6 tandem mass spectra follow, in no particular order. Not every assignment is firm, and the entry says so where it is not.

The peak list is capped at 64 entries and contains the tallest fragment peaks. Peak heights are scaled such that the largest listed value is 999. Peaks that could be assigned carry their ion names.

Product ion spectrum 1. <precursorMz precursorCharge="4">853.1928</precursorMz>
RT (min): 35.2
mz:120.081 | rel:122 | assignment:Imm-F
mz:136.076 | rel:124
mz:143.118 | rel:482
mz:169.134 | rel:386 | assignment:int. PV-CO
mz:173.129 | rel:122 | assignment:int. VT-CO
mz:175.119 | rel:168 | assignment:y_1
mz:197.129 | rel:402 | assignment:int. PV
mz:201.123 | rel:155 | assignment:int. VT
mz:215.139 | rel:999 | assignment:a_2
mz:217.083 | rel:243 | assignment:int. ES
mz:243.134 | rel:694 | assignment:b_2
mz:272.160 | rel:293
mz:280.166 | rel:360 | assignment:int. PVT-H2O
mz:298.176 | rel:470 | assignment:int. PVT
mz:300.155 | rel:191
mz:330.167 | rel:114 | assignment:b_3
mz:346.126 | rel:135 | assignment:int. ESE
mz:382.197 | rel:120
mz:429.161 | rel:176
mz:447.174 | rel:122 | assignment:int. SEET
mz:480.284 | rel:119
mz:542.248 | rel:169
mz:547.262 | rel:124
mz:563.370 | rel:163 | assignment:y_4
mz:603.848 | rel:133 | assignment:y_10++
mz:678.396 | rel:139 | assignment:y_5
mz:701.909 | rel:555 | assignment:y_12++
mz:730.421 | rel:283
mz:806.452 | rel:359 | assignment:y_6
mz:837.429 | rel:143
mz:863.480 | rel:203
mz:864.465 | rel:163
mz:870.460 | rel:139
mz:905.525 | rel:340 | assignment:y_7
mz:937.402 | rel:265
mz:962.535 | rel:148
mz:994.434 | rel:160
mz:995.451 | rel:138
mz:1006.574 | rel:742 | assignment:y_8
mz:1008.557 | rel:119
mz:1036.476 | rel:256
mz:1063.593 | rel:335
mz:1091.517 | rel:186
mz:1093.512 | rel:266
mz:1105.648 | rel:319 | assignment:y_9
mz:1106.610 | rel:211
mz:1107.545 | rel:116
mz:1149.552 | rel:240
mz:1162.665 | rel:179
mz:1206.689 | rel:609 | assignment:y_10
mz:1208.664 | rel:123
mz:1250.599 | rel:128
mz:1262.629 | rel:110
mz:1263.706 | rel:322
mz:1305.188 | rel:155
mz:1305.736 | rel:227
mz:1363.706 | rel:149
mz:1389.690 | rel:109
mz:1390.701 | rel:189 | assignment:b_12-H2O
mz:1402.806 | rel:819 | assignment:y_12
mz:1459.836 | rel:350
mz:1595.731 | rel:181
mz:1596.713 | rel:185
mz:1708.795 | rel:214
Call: LESEETIVLEAH[Carbamidomethyl]DAQGDIPVTVTVQDFLKR (confidence 0.10); else LESEETIVLEAHD[Carbamidomethyl]AQGDIPVTVTVQDFLKR (confidence 0.05); else LESEETIVLEAHDAQGD[Carbamidomethyl]IPVTVTVQDFLKR (confidence 0.05); else LESEETIVLE[Carbamidomethyl]AHDAQGDIPVTVTVQDFLKR (confidence 0.05); else anything else (confidence 0.75)

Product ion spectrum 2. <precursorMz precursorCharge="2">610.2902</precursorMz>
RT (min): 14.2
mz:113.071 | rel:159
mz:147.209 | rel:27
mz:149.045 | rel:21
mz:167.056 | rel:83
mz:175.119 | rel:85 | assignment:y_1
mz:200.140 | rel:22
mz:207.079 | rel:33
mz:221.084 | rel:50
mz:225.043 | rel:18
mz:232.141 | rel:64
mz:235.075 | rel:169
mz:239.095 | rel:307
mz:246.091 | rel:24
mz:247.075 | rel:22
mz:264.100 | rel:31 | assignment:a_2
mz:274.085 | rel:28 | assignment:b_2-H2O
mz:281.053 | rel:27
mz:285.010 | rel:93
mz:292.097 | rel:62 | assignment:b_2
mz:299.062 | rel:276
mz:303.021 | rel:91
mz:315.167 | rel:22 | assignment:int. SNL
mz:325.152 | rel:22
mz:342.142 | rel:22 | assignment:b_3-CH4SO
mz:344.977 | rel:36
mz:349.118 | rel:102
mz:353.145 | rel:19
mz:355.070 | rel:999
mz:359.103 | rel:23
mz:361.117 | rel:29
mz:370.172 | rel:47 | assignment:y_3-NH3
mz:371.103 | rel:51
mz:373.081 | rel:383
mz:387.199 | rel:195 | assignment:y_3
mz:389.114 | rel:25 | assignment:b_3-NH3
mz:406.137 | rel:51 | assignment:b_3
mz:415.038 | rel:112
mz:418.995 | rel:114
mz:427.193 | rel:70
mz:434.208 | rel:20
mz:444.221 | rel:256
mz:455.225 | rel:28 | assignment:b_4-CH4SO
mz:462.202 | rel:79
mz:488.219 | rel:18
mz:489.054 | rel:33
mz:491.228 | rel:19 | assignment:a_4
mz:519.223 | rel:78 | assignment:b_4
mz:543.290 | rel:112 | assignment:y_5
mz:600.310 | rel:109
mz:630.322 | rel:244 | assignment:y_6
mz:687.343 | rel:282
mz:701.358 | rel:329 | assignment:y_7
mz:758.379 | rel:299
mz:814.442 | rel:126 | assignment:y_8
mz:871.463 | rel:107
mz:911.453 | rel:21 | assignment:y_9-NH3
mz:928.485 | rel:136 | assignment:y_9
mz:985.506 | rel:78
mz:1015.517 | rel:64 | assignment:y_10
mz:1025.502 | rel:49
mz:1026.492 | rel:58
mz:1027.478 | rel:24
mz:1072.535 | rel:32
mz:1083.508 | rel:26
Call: [Carbamidomethyl]-M[Oxidation]SNLASGVPDR (confidence 0.70); else anything else (confidence 0.30)

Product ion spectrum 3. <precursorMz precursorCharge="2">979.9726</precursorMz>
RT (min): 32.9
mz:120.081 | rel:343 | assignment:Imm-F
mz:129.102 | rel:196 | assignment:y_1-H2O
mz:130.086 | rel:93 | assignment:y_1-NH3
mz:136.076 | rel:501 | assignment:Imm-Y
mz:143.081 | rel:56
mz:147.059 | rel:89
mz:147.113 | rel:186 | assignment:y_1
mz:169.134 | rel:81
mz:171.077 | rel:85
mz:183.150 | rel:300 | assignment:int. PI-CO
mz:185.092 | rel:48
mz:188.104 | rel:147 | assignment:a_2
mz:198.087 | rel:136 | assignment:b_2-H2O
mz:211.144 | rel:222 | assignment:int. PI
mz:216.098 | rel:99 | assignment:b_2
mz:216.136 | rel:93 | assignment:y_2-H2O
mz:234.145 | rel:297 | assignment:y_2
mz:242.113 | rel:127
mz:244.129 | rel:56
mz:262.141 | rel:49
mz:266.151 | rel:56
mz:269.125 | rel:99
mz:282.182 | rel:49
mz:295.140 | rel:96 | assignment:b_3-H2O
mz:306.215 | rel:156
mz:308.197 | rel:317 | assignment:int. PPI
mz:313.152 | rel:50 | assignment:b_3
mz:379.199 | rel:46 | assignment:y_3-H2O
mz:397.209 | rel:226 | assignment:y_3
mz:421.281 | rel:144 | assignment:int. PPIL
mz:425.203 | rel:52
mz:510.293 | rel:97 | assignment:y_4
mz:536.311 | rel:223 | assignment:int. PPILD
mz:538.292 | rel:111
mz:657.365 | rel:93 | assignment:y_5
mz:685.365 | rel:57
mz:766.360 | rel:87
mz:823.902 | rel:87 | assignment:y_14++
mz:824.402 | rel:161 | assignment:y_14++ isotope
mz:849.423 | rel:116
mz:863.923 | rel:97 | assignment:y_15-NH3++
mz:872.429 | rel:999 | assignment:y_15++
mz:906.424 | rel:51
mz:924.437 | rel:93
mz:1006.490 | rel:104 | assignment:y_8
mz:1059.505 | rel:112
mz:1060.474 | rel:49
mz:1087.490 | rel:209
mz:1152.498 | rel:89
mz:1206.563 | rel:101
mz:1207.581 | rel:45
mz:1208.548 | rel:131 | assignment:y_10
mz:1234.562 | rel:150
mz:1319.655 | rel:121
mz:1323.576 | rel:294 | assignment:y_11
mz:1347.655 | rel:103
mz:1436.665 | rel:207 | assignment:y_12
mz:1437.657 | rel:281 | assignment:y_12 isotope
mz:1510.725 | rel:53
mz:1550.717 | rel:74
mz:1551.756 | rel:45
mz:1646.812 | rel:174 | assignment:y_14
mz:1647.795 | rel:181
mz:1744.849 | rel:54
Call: NTPPILDSDGT[Formyl]YFLYSK (confidence 0.80); else anything else (confidence 0.20)

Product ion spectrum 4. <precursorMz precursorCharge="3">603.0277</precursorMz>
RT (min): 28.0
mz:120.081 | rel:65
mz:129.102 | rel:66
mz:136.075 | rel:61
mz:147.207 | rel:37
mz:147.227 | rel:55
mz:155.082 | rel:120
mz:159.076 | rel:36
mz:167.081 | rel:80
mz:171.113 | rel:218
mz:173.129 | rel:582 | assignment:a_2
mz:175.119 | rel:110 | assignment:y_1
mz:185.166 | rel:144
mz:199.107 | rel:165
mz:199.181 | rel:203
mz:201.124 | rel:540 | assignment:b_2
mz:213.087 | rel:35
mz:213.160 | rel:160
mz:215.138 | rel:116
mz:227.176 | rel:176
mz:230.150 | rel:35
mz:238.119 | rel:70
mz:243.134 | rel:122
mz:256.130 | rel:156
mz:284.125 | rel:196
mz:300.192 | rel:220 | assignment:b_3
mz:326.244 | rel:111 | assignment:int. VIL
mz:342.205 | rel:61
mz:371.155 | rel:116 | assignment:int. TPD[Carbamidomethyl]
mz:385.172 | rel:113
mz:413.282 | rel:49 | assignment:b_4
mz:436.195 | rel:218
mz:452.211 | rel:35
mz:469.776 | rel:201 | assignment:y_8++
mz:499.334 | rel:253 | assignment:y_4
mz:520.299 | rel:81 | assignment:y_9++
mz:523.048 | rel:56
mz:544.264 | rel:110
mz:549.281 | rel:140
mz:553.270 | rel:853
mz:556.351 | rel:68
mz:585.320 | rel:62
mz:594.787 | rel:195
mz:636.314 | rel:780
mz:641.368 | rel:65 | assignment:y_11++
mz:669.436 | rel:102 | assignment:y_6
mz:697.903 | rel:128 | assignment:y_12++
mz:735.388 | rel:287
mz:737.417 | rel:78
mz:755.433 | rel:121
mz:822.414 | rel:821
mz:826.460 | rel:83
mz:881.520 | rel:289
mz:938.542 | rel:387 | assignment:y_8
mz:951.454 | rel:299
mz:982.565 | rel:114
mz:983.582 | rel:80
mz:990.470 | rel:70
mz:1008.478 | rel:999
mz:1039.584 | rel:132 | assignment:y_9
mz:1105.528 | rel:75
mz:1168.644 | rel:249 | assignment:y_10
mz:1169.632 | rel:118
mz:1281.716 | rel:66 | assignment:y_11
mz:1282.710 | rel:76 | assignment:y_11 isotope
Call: TVVILIETPD[Carbamidomethyl]GIPVKR (confidence 0.70); else anything else (confidence 0.30)

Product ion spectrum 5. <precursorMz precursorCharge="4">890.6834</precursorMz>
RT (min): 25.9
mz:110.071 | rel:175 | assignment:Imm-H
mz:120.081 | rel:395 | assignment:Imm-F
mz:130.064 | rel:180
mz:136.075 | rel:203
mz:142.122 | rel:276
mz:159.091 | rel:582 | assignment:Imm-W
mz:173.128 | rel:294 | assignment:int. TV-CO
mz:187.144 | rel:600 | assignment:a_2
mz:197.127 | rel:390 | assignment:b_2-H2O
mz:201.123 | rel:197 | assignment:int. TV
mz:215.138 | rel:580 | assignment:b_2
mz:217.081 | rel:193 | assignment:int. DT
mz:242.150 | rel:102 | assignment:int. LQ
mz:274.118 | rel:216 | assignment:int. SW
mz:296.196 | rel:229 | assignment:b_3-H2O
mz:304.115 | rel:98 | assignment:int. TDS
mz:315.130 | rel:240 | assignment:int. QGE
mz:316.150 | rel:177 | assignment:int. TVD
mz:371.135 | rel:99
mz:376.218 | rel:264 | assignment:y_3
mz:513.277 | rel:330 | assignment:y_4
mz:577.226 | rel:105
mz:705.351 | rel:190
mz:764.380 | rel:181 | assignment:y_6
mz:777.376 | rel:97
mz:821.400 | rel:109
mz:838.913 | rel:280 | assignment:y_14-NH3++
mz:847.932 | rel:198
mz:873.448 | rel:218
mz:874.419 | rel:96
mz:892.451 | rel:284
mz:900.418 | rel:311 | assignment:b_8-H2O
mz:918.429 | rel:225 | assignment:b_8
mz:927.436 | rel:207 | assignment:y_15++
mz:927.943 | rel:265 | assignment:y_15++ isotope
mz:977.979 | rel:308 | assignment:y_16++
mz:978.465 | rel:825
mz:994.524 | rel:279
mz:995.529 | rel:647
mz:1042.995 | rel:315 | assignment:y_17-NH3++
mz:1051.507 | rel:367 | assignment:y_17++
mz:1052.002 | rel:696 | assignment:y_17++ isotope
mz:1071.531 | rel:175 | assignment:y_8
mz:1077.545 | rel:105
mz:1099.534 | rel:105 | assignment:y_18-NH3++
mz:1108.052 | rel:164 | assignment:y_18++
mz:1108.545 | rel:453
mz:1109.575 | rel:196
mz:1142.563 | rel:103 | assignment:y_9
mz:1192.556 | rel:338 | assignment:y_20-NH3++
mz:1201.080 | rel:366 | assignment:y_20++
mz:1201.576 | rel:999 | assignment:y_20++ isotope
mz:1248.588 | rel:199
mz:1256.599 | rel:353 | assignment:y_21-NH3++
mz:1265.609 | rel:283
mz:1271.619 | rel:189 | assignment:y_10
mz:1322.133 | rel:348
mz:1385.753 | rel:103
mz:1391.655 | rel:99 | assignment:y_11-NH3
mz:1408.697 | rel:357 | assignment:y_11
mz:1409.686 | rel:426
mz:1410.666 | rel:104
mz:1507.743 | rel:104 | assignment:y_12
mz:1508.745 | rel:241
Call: LTVDTDSWLQGEIFTC[Carbamidomethyl]SVVHEALH[Carbamidomethyl]NHHTQK (confidence 0.45); else LTVDTDSWLQGEIFTC[Carbamidomethyl]SVVHEALHNH[Carbamidomethyl]HTQK (confidence 0.25); else anything else (confidence 0.30)

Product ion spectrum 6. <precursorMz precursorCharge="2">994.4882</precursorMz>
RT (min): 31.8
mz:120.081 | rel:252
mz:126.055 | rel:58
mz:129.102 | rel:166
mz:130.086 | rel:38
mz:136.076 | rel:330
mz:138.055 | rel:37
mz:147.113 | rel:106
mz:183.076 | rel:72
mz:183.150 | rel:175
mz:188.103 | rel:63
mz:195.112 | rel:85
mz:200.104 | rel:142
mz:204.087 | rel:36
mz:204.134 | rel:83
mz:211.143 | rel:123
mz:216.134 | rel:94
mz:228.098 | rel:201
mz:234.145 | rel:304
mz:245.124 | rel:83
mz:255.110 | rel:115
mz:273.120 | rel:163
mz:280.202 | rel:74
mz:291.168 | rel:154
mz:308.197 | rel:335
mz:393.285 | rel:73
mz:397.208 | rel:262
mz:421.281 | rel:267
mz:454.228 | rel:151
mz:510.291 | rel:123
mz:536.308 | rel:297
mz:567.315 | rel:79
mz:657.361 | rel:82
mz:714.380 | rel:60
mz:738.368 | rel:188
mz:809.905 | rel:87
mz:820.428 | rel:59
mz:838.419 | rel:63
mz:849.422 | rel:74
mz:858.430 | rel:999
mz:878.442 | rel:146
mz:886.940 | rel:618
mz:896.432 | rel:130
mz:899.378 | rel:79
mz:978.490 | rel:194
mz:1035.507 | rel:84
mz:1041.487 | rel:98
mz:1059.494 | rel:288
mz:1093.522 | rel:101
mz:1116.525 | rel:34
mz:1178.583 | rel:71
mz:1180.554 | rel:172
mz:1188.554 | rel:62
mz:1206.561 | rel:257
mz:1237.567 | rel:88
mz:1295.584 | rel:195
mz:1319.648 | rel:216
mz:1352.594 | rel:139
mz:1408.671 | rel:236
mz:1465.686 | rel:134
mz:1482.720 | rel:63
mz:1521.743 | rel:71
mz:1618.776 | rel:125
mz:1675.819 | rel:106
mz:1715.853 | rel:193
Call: unknown

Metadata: Enzyme: trypsin. Acquisition details: instrument Orbitrap Fusion Lumos, fragmentation HCD.